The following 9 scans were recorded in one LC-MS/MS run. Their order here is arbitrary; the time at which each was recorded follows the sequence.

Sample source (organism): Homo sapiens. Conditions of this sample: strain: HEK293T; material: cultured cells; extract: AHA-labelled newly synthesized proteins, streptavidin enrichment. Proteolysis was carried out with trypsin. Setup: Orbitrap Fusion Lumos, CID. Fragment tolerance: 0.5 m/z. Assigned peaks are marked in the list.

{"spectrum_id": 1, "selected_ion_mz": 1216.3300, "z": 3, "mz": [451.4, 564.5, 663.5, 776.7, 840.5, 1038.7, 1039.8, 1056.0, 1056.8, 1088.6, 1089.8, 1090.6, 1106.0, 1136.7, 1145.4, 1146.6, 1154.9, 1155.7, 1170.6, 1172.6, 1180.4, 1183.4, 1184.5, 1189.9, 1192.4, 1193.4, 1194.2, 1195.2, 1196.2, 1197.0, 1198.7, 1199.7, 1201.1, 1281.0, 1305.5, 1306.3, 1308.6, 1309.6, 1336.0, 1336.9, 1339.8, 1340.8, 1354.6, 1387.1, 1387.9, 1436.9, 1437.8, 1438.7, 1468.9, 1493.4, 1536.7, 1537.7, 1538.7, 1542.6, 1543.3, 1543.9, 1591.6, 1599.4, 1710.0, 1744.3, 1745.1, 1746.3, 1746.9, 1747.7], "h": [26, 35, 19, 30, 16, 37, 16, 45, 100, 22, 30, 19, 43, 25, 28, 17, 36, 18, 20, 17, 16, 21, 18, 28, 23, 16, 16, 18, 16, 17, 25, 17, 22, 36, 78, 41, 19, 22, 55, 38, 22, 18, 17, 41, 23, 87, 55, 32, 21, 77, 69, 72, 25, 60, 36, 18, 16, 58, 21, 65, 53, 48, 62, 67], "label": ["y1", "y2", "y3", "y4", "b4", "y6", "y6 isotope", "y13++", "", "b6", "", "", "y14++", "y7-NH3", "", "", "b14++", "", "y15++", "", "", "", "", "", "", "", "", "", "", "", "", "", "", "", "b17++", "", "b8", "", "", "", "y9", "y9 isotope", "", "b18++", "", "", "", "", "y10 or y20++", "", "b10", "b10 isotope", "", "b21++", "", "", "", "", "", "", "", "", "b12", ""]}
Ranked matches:
1) (tmtpro)-YNEETFGYEVPIK(tmtpro)EEGDYVLVLK(tmtpro) [0.99]
Recorded at 113.7 min

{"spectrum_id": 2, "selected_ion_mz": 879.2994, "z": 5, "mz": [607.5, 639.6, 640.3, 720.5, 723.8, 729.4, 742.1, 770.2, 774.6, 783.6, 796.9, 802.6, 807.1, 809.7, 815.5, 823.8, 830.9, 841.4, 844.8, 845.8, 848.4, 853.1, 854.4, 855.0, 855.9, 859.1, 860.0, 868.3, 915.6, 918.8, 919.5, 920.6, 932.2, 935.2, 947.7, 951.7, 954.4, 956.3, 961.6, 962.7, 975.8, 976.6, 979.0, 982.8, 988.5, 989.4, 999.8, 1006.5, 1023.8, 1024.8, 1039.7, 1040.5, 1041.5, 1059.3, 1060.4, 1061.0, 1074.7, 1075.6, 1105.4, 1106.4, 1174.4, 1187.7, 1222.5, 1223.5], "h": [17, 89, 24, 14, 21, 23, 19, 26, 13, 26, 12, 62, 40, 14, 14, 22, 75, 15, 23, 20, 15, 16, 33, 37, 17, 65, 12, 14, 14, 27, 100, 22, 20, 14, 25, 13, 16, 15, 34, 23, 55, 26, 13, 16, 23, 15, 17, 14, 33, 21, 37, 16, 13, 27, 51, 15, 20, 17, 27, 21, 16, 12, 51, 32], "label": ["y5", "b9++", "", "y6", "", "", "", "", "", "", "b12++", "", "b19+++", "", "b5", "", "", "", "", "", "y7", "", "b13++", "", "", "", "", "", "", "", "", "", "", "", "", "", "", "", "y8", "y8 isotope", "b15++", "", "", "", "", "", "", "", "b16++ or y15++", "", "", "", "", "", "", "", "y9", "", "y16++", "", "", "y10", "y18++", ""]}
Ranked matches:
1) (tmtpro)-GSRPLLSFDPAFDELPHYALLK(tmtpro)ELLIQIFSTPR [0.99]
Recorded at 172.5 min

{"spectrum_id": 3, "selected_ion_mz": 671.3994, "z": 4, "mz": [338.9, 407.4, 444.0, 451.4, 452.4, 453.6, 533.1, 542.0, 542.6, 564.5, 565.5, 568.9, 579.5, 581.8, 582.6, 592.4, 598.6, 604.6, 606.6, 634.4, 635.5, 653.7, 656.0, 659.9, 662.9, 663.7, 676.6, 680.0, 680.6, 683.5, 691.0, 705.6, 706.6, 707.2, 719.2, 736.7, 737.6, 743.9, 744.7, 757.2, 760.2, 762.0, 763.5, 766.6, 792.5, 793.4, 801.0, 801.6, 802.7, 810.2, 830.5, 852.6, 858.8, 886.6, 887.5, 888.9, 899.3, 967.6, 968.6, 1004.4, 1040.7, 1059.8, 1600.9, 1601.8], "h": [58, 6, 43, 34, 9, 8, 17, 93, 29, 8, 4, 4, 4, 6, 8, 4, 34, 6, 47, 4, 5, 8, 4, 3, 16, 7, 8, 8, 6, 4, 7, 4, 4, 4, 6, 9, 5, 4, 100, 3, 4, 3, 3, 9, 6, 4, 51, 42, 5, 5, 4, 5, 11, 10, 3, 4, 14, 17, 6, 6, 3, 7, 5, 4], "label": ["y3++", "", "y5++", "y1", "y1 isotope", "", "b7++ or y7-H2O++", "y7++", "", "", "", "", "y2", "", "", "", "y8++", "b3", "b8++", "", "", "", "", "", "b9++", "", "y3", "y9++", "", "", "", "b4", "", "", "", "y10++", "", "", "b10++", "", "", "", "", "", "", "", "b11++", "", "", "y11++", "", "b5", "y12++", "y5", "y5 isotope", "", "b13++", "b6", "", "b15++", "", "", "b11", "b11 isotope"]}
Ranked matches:
1) (tmtpro)-VSITFDPFLYLPVPLPQK(tmtpro) [0.99]
Recorded at 165.8 min

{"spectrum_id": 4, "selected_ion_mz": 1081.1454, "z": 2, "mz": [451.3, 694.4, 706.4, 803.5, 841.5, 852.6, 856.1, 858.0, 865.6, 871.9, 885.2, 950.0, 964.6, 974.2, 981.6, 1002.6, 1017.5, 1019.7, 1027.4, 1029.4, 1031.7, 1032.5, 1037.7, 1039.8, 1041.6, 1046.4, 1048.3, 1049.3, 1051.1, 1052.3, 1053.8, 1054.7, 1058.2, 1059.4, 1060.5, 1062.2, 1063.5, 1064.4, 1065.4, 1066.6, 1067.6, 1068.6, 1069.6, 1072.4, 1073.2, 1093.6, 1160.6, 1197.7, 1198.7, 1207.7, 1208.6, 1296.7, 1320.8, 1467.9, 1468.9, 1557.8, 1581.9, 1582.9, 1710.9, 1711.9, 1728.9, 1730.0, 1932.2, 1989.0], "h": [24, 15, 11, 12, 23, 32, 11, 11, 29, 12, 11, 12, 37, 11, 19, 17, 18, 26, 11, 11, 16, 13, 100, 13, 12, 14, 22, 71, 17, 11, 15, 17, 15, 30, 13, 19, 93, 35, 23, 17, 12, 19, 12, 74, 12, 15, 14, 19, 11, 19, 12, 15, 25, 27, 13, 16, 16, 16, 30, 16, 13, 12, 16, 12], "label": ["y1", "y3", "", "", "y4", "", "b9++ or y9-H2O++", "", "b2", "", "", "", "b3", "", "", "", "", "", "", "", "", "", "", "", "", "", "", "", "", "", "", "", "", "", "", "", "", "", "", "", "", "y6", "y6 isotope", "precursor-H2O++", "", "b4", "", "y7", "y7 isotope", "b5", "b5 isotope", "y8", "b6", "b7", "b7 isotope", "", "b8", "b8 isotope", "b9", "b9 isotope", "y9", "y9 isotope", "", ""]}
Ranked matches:
1) (tmtpro)-QK(tmtpro)VENLFNEK(tmtpro) [0.99]
Recorded at 23.1 min

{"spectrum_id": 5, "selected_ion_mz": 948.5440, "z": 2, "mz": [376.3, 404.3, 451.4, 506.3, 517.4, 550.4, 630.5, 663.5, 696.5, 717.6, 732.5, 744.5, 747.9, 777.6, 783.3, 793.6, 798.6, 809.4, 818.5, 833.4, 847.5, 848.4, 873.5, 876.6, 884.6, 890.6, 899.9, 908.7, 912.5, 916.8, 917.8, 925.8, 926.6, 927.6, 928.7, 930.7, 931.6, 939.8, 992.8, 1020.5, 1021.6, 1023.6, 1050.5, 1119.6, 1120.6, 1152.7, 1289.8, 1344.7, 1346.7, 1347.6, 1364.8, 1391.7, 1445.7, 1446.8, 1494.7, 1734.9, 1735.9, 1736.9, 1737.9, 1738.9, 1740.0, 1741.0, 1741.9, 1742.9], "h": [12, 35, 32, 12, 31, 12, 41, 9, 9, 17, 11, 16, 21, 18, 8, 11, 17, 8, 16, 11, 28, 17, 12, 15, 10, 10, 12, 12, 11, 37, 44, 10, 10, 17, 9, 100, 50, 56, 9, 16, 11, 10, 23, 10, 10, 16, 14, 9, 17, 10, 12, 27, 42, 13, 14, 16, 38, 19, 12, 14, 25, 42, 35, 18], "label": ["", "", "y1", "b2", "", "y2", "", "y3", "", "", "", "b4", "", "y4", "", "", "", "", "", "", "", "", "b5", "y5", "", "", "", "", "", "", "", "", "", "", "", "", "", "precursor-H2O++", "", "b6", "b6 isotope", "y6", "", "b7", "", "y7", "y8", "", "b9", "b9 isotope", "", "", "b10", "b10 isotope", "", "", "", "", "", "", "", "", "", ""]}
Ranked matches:
1) (tmtpro)-SNTHEFVNLVK(tmtpro) [0.99]
Recorded at 11.9 min

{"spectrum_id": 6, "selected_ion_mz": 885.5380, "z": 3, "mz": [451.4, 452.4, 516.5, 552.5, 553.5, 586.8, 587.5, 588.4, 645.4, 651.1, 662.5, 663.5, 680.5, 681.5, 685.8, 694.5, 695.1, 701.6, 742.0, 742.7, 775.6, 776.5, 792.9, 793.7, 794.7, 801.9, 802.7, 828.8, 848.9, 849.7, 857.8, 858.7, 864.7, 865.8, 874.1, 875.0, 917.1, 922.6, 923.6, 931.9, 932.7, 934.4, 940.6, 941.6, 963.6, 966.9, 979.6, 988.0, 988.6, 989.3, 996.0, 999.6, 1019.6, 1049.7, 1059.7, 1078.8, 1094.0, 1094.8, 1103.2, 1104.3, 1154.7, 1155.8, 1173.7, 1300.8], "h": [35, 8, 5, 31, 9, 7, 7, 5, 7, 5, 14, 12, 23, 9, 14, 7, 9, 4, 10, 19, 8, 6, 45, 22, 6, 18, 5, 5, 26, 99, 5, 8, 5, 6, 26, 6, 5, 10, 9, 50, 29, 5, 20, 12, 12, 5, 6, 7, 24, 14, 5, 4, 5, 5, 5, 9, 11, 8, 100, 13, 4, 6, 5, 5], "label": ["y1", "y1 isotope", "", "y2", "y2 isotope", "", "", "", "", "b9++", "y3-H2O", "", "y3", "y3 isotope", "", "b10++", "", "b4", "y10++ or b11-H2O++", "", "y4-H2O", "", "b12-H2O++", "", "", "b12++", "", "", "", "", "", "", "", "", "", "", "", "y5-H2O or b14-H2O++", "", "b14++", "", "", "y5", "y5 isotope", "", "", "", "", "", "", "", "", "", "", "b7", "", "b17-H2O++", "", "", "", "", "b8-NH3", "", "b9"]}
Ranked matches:
1) (tmtpro)-LGLLTEQLQSLTLFLQTK(tmtpro) [0.99]
Recorded at 172.5 min

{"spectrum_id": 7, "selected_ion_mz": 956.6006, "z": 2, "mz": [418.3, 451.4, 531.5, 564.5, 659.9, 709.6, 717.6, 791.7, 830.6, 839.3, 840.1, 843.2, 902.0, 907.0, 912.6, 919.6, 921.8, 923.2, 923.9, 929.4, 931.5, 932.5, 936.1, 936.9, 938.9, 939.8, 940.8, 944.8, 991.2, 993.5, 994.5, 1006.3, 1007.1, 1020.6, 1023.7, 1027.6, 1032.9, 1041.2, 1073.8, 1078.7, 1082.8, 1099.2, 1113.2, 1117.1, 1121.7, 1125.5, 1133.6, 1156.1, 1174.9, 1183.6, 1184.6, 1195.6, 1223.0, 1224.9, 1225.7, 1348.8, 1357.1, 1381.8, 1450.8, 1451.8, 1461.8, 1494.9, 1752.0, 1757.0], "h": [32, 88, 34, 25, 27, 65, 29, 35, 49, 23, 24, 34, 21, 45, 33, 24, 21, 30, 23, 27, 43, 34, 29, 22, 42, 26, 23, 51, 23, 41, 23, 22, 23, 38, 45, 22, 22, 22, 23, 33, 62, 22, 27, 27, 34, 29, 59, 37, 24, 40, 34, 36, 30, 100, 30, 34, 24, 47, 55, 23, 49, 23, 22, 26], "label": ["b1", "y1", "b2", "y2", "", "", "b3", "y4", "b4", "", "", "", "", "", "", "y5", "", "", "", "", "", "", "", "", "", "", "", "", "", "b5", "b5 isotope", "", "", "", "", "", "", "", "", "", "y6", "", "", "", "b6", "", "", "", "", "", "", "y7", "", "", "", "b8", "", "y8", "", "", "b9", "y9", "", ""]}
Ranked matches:
1) (tmtpro)-LIWLYQNLIK(tmtpro) [0.99]
Recorded at 143.3 min

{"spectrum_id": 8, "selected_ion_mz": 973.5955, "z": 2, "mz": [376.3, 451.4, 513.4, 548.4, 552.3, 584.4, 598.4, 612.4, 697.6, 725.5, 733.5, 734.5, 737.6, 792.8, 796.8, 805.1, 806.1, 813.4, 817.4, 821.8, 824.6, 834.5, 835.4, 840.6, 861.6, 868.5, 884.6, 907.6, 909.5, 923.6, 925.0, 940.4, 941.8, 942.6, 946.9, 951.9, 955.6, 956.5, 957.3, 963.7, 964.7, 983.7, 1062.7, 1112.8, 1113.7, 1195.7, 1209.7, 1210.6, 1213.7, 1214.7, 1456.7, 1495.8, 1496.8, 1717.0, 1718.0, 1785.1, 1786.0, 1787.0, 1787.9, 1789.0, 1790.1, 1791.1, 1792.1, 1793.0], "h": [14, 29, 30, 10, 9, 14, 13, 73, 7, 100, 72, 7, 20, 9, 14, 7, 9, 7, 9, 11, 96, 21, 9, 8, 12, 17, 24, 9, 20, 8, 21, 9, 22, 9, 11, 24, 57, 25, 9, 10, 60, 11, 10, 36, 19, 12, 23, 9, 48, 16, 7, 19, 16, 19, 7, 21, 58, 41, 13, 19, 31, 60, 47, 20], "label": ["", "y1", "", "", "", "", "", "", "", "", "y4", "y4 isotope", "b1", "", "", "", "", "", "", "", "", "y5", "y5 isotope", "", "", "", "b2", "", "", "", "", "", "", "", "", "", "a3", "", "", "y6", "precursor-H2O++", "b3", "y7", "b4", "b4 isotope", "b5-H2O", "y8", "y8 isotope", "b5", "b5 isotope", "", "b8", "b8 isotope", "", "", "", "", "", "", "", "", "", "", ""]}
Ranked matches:
1) (tmtpro)-K(tmtpro)FVETPGQK(tmtpro) [0.99]
Recorded at 7.6 min

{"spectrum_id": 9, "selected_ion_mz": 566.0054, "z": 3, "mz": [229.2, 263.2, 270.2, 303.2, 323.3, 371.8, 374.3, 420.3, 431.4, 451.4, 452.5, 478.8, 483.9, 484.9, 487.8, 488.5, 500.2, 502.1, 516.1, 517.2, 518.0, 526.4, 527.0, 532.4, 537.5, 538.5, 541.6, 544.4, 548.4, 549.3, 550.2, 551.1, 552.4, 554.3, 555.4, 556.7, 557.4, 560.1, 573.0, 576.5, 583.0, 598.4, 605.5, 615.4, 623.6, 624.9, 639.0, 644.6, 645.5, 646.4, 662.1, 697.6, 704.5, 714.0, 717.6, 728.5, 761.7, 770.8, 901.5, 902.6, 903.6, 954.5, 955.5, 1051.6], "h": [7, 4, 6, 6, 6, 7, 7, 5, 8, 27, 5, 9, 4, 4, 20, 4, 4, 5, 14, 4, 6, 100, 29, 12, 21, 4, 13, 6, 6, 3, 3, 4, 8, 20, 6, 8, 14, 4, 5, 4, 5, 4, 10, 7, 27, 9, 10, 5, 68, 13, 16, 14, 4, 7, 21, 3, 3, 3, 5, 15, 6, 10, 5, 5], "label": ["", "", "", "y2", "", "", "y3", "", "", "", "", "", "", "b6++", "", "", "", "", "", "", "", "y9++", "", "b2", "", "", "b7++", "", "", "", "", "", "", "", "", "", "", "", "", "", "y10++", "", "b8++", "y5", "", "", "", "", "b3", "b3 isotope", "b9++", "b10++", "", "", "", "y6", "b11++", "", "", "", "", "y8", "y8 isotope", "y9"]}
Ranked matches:
1) (tmtpro)-VQLPPEIQLAQR [0.99]
Recorded at 52.5 min